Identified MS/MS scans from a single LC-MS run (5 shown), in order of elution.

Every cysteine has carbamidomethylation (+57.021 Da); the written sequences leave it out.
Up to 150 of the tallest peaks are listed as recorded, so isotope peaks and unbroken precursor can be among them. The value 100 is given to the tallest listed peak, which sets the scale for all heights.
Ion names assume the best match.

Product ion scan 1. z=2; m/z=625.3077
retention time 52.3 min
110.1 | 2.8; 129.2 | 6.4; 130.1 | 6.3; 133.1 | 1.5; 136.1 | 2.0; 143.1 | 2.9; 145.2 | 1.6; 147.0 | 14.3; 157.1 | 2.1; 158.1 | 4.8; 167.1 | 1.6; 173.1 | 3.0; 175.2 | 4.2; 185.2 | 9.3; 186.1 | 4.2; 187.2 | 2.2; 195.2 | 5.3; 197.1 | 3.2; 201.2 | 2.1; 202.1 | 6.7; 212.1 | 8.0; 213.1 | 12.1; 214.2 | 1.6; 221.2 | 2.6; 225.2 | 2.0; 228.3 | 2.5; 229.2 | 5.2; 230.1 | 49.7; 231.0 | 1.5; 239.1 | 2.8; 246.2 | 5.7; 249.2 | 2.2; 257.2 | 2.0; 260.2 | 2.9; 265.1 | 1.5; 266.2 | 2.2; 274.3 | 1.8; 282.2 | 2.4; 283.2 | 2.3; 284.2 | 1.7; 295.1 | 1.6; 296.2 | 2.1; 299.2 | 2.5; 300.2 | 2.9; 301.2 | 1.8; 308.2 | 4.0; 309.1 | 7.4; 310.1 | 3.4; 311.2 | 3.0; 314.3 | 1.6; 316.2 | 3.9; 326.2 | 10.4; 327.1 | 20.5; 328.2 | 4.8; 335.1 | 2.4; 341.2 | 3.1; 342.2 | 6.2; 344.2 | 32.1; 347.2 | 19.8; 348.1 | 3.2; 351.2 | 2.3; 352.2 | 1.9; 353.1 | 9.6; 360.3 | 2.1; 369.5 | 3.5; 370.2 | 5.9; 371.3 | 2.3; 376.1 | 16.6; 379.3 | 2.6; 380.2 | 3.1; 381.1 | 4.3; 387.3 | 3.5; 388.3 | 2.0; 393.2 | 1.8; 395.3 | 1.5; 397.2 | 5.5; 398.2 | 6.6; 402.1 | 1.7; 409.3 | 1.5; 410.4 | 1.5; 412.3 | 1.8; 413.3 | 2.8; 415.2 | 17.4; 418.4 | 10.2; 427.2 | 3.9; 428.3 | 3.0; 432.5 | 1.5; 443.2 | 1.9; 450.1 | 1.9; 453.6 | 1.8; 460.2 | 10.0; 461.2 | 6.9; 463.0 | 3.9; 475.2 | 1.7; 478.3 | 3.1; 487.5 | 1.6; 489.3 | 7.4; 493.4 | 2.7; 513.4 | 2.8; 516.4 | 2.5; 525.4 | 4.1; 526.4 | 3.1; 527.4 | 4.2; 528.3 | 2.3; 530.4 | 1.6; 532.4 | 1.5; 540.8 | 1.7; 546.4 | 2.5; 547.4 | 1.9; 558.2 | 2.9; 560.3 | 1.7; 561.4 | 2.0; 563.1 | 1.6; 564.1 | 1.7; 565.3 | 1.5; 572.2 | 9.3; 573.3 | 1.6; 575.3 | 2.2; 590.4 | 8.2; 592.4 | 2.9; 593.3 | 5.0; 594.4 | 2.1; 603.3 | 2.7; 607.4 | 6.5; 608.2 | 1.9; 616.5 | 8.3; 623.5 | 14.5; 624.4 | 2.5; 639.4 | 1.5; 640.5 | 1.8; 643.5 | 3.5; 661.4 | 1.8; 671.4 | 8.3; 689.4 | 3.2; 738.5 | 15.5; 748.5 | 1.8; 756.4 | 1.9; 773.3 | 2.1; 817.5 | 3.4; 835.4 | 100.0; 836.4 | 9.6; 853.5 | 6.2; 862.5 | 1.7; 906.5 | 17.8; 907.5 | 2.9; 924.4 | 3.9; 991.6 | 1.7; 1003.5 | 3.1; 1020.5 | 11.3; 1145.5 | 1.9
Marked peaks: immonium Y at 136.1, y1 at 147.0, a2 at 202.1, b2-H2O at 212.1, b2-NH3 at 213.1, y2-NH3 at 229.2, b2 at 230.1, y2 at 246.2, a3 at 316.2, b3-H2O at 326.2, b3-NH3 at 327.1, b3 at 344.2, y3 at 347.2, a4 at 387.3, b4-H2O at 397.2, b4-NH3 at 398.2, b4 at 415.2, y7²⁺ at 418.4, y4 at 460.2, p-H2O²⁺ at 616.5, y6 at 738.5, b7-NH3 at 773.3, y7-H2O at 817.5, y7 at 835.4, y7 13C at 836.4, y8 at 906.5, y8 13C at 907.5, y9-NH3 at 1003.5, y9 at 1020.5
Sequences that fit:
  DNNAPDYITVK (near certain)
Protein: Uncharacterized protein (SPN3US_0030, G5DEC3)
Stretches of unproven order: D1-N2, D6-Y7

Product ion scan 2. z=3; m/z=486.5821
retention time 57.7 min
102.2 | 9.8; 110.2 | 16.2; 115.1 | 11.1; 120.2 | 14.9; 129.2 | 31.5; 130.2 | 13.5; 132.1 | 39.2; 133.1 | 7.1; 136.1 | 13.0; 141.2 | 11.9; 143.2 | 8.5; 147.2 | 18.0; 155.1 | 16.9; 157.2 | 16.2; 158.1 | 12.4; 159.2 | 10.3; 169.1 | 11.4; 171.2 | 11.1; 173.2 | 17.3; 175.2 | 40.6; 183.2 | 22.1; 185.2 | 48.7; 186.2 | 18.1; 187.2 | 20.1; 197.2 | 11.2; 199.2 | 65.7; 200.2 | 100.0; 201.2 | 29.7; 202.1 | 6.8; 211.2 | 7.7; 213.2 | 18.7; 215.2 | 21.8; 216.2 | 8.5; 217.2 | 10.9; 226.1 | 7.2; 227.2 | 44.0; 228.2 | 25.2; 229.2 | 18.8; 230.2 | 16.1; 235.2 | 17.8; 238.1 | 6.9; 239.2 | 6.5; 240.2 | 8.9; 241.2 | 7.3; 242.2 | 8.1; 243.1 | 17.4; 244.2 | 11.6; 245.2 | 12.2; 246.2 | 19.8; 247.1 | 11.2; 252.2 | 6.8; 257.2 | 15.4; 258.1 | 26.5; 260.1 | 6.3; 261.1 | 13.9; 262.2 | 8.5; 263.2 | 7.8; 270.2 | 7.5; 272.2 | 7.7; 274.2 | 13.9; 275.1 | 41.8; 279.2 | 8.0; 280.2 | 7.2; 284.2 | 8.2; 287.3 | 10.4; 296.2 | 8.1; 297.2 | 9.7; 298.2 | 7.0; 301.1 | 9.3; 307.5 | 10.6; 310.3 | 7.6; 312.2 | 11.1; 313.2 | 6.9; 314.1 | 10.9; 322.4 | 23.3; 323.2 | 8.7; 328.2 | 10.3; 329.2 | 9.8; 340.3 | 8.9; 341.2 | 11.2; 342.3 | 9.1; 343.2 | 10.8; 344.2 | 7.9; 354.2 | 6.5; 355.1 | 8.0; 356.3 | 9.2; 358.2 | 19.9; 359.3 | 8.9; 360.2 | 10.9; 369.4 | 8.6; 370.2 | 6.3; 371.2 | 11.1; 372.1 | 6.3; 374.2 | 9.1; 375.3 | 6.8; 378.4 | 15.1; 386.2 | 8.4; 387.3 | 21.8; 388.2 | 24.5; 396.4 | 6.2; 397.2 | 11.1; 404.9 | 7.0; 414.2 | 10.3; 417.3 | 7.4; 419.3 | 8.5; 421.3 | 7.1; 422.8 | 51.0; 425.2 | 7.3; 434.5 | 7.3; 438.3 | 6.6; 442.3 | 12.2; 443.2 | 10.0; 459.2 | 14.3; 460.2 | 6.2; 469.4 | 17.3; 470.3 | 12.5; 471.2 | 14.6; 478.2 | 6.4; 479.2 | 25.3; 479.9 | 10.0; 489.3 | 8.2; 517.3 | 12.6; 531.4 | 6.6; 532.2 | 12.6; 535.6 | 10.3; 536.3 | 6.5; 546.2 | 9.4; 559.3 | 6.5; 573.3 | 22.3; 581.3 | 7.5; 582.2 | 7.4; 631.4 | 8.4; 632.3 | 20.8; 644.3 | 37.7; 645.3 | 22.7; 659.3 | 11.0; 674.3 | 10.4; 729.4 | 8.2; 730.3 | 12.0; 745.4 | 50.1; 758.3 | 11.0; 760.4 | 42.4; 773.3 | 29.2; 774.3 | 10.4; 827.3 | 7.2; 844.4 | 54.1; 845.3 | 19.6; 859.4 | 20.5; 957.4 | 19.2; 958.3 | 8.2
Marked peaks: immonium H at 110.2, immonium F at 120.2, y1 at 175.2, b2 at 275.1, b6²⁺ at 343.2, a3 at 360.2, y6²⁺ at 387.3, b3 at 388.2, y7²⁺ at 422.8, y3 at 459.2, y8²⁺ at 479.2, y4 at 573.3, y5 at 644.3, y6 at 773.3, y6 13C at 774.3, y7 at 844.4, y7 13C at 845.3, y8 at 957.4, y8 13C at 958.3
Sequences that fit:
  NCLLLAEANHFR (near certain)
Stretches of unproven order: N1-C2, H10-F11

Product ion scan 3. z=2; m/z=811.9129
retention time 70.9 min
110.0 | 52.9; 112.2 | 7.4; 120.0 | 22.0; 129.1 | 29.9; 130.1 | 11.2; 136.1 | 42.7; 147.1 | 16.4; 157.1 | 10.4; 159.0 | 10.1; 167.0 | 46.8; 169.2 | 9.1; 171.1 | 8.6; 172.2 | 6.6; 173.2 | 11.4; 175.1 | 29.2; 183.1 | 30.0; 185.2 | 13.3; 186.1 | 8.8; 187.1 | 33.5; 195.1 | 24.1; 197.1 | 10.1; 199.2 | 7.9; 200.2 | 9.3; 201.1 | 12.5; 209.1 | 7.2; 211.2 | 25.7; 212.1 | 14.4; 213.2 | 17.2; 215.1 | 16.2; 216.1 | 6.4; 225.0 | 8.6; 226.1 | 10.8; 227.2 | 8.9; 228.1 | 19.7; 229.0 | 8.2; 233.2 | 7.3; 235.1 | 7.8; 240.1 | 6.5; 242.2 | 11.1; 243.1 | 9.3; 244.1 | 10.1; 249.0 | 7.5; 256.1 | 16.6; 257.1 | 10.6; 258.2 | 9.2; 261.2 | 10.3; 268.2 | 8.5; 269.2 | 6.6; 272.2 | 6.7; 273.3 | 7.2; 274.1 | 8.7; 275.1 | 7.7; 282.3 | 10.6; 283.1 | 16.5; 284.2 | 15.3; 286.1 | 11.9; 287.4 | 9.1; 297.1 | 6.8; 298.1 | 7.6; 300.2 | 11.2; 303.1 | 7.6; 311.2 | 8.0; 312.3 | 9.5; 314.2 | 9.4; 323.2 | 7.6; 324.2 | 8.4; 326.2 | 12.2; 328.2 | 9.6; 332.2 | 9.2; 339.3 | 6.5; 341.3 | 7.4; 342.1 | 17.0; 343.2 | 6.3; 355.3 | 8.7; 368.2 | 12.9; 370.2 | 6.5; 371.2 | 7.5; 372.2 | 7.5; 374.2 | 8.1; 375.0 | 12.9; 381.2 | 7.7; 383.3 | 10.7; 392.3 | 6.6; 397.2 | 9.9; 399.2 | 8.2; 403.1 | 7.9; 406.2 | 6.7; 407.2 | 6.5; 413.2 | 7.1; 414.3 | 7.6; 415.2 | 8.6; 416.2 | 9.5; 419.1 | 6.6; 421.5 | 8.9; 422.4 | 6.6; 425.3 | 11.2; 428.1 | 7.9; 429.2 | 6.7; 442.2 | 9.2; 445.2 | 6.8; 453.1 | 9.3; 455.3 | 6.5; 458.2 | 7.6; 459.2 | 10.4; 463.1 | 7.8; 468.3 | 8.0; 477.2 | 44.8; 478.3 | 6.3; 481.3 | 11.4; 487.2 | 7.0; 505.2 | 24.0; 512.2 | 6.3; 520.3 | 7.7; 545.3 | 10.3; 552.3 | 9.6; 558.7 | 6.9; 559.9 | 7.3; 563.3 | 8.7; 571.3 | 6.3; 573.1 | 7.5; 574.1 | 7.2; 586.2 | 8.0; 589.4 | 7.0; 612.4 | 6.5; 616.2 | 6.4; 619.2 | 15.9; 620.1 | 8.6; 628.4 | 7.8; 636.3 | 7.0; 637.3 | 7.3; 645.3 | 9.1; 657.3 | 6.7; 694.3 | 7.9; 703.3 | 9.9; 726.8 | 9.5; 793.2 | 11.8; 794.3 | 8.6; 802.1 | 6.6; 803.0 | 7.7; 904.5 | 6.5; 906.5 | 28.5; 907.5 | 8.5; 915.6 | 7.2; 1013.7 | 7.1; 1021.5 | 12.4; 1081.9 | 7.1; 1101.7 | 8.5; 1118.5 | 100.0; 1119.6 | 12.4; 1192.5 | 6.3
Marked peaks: immonium H at 110.0, immonium F at 120.0, y1-H2O at 157.1, y1 at 175.1, a2 at 283.1, y2-NH3 at 286.1, y2 at 303.1, b2 at 311.2, b3 at 368.2, y3-NH3 at 399.2, y3 at 416.2, a4 at 477.2, b4-H2O at 487.2, b4 at 505.2, y4-H2O at 545.3, y4 at 563.3, y5 at 694.3, y6 at 793.2, y7 at 906.5, y7 13C at 907.5, y8 at 1021.5, y9 at 1118.5, y9 13C at 1119.6
Sequences that fit:
  YFGHPDLVMFIQR (near certain)
Stretches of unproven order: Y1-F2

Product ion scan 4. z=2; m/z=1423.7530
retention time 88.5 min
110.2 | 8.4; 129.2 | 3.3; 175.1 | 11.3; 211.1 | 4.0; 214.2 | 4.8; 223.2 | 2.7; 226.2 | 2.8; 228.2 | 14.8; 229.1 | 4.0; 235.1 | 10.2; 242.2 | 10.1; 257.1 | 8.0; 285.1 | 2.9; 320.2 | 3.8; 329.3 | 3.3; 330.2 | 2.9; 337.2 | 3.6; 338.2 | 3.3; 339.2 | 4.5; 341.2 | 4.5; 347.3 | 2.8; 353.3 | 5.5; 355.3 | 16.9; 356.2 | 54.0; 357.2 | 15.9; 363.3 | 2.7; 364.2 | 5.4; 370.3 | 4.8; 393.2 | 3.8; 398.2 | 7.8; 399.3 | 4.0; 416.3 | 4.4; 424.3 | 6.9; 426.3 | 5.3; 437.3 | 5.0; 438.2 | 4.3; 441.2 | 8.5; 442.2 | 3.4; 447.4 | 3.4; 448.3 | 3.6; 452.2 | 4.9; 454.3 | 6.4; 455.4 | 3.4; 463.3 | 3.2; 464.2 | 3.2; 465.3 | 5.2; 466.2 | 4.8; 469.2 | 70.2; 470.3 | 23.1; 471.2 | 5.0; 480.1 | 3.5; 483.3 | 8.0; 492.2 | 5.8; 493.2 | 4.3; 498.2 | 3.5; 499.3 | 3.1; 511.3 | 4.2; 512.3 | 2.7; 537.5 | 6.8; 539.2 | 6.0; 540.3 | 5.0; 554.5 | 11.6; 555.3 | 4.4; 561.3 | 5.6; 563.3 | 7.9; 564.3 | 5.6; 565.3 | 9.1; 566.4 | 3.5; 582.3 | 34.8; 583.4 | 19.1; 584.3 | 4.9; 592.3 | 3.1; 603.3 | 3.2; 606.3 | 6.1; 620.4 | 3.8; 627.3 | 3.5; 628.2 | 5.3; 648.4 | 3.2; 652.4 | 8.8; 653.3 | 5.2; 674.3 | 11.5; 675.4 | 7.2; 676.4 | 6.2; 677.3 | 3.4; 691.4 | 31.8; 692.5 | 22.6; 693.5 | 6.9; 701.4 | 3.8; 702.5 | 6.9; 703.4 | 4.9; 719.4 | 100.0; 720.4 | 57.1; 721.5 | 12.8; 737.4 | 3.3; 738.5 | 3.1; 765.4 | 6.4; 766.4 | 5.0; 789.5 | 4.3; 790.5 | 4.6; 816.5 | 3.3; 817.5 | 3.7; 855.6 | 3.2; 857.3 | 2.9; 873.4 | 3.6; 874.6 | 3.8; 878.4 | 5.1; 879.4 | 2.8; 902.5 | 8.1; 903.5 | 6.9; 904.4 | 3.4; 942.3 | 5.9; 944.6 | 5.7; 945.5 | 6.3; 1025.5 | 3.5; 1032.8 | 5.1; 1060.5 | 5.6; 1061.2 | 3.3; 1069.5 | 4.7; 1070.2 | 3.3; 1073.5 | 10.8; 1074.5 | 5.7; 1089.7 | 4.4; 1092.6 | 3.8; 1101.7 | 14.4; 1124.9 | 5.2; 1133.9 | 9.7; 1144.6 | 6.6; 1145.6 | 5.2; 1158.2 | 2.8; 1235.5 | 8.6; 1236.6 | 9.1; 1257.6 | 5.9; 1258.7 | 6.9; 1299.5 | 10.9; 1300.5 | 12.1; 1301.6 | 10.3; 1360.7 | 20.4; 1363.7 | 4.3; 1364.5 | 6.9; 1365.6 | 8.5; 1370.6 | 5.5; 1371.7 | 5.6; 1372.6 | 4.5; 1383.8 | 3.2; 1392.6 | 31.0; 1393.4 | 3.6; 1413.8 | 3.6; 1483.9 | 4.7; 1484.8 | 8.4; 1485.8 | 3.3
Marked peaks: immonium H at 110.2, y1 at 175.1, b2-NH3 at 211.1, b2 at 228.2, b3-NH3 at 339.2, b3 at 356.2, b3 13C at 357.2, y3 at 393.2, a4 at 441.2, b4-NH3 at 452.2, b4 at 469.2, b4 13C at 470.3, y4 at 480.1, a5 at 554.5, b5-NH3 at 565.3, b5-NH3 13C at 566.4, b5 at 582.3, y5 at 627.3, a6 at 691.4, b6-H2O at 701.4, b6-NH3 at 702.5, b6 at 719.4, b6 13C at 720.4, b7 at 816.5, b8 at 873.4, y8 at 942.3, b9 at 944.6, b10 at 1073.5, b10 13C at 1074.5, b11 at 1144.6, b11 13C at 1145.6, b12 at 1257.6, y12 at 1363.7, b14 at 1483.9
Sequences that fit:
  VQQLIHPGAEALLLPNPISVEM[+15.9949]SAM[+15.9949]R (near certain)
Stretches of unproven order: V1-Q2, P15-I18, S19-E21, A24-M25

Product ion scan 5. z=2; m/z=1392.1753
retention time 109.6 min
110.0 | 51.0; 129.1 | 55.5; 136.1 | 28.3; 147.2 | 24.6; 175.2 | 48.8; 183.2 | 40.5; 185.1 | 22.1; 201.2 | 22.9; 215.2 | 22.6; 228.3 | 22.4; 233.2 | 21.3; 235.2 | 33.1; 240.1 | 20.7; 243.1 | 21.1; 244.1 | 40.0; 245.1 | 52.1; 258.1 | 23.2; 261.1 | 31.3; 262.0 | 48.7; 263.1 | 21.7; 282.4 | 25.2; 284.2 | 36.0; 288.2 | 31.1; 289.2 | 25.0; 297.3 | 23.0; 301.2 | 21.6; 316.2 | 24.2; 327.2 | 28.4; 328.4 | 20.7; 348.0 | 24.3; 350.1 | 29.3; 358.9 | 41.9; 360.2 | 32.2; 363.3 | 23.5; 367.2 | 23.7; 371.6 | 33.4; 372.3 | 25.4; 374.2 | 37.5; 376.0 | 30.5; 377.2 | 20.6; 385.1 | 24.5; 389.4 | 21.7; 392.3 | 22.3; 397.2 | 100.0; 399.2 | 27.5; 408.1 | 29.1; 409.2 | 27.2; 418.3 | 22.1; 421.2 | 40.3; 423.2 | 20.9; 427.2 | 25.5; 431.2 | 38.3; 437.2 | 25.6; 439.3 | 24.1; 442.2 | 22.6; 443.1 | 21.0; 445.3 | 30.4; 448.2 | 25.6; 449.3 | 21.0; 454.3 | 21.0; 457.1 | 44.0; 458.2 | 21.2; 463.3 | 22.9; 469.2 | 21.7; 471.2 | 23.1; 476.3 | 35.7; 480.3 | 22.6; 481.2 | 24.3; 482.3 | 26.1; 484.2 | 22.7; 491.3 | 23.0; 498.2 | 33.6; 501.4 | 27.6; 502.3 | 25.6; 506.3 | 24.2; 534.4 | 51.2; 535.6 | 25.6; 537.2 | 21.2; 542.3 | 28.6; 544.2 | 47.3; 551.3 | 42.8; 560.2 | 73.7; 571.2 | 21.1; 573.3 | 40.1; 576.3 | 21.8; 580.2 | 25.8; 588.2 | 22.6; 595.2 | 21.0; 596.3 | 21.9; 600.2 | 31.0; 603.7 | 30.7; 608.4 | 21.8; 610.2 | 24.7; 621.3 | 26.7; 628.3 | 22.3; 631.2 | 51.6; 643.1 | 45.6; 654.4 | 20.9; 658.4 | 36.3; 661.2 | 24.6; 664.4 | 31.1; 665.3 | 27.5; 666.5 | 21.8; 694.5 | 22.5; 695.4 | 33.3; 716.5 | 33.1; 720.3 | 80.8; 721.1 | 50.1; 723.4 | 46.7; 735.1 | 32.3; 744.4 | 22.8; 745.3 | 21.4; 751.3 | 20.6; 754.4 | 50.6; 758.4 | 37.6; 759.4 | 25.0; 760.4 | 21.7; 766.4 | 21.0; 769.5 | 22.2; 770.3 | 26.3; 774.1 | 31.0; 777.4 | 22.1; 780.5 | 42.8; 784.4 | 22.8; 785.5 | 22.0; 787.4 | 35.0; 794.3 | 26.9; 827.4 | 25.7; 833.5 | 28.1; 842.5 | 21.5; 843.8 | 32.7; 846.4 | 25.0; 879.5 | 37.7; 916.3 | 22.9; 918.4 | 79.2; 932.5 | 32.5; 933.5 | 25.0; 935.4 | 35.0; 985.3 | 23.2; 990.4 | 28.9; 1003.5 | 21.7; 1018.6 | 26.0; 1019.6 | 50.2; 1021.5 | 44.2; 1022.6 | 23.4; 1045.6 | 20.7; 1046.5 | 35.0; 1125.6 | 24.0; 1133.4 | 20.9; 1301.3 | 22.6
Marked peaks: y1-H2O at 129.1, y1 at 147.2, a2 at 233.2, b2-H2O at 243.1, y2 at 244.1, b2 at 261.1, b3 at 374.2, b4-H2O at 427.2, b4 at 445.3, b5-H2O at 542.3, b5 at 560.2, y5 at 621.3, y6 at 720.3, b6 at 723.4, a7 at 766.4, b7 at 794.3, y7 at 833.5, b9-H2O at 990.4, y9 at 1018.6, y10 at 1133.4
Sequences that fit:
  YPLADYALTPDM[+15.9949]AIVDANLVMDMPK (near certain)
Stretches of unproven order: Y1-P2, L8-V15, A17-N18, M21-M23

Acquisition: The specimen is from Salmonella phage SPN3US. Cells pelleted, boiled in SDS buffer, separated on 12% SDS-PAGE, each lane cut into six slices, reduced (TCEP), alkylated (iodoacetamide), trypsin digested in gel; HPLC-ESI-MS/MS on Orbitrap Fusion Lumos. Sample conditions: material: cells; medium: M9CA medium with glucose. The enzyme used for digestion was trypsin. Tandem mass spectra were obtained on Orbitrap Fusion Lumos. Fragment masses are of low resolution, good to about 0.5 m/z.